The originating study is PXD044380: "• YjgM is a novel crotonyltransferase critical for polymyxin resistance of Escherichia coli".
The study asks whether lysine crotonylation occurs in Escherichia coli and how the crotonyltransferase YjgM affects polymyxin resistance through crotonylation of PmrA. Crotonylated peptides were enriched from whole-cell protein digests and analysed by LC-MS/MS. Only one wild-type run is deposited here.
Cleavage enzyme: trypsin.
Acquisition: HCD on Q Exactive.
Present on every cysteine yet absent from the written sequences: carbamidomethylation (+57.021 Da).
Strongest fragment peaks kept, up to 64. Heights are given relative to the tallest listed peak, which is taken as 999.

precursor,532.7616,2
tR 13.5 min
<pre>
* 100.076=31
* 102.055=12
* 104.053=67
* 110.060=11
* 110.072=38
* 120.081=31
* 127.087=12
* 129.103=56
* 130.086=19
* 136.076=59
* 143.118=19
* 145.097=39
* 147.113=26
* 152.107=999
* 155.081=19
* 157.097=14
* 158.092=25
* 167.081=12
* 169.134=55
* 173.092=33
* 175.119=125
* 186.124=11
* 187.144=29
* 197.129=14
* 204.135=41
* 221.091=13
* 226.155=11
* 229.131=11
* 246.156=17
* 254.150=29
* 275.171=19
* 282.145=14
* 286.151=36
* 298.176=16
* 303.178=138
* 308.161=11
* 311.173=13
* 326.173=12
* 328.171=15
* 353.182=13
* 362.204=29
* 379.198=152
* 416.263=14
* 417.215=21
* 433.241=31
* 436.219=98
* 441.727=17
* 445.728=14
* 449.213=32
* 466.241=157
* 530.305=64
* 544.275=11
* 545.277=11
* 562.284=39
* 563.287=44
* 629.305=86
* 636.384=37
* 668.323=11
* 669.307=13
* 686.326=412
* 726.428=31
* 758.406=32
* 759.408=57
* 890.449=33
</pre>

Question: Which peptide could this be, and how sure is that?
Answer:
1. [-17.0265]-QAK[+68.0262]GYYGAR	99%

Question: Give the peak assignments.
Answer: [(136.076, "Y immonium"), (155.081, "a2"), (158.092, "y1-NH3"), (175.119, "y1"), (229.131, "y2-NH3"), (246.156, "y2"), (286.151, "y3-NH3"), (303.178, "y3"), (379.198, "b3"), (417.215, "internal K[+68.0262]GY"), (436.219, "b4"), (441.727, "y7++"), (449.213, "y4-NH3"), (466.241, "y4"), (629.305, "y5"), (686.326, "y6")]

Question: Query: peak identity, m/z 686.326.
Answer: m/z 686.326 is due to y6, that is, the last 6 residues (GYYGAR), charge 1+.